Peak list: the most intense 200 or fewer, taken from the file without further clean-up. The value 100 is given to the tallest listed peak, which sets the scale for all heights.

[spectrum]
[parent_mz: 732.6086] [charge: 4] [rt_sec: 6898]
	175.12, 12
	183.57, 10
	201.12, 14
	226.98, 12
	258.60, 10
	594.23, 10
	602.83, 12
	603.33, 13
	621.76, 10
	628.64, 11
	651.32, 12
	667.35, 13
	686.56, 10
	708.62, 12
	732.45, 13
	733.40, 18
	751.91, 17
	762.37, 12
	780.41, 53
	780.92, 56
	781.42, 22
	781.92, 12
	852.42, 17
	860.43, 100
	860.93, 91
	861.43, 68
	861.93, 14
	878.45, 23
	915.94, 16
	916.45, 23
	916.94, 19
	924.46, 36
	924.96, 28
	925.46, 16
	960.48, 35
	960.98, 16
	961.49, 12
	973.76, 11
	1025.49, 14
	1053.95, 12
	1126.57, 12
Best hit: EVYKMAGVMAQC[Carbamidomethyl]GGLEC[Carbamidomethyl]MLNRLAGIR
Confidence in the match: 0.90
Modifications: carbamidomethylation on C12 and carbamidomethylation on C17; Elemental formula: C122H207N37O36S5; Monoisotopic mass: 2926.4108 Da; Error: -1.9 ppm; Matched intensity: 69%; Bonds covered: 7 of 25; Cleavage: one end was not made by the enzyme; Order not shown by the fragments: E1-M5, A6-V8, M9-A10, G14-I25
Fragment annotation: 175.12 (y1) | 201.12 (a2) | 651.32 (b5) | 751.91 (y13++) | 780.41 (y14++) | 780.92 (y14++ 13C) | 781.42 (y14++ 13C2) | 781.92 (y14++ 13C3) | 860.43 (y15++) | 860.93 (y15++ 13C) | 861.43 (y15++ 13C2) | 861.93 (y15++ 13C3) | 878.45 (b8) | 915.94 (y16-NH3++) | 916.45 (y16-NH3++ 13C) | 916.94 (y16-NH3++ 13C2) | 924.46 (y16++) | 924.96 (y16++ 13C) | 925.46 (y16++ 13C2) | 1025.49 (y18++)

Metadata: Digestion: Asp-N. Measured on Orbitrap Exploris 480 (HCD).